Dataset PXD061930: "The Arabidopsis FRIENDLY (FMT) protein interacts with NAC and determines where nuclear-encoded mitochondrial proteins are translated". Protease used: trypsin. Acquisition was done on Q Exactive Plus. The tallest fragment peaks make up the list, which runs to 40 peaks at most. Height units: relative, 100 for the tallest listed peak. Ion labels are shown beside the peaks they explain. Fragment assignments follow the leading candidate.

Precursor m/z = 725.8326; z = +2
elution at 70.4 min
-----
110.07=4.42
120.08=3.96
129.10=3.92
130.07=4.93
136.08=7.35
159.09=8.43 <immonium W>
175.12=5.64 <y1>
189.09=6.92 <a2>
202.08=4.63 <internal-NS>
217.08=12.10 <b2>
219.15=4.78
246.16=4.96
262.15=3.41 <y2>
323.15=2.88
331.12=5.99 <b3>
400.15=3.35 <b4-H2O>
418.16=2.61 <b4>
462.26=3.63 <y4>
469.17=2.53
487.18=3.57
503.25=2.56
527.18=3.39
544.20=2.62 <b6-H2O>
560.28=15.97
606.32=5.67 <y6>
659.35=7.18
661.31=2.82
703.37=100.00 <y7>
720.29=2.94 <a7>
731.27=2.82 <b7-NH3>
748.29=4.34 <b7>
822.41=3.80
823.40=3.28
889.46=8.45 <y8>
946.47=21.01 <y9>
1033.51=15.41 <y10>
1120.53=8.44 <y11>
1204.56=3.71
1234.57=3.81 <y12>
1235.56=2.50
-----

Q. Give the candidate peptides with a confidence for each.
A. SENSSGWPGSSISR
Match probability: 0.99

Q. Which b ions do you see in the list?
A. b2, b3, b4 and b7.

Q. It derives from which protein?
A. Polyadenylate-binding protein-interacting protein 3 (CID3, Q8L793), residues 424 to 437 (other genes whose proteins hold it: 2).

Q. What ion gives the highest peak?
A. Peak m/z 703.37 -> y7: the last 7 residues (PGSSISR), charge 1+.

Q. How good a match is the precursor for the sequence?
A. The m/z should be 725.8315 in theory, so the error is +1.5 ppm.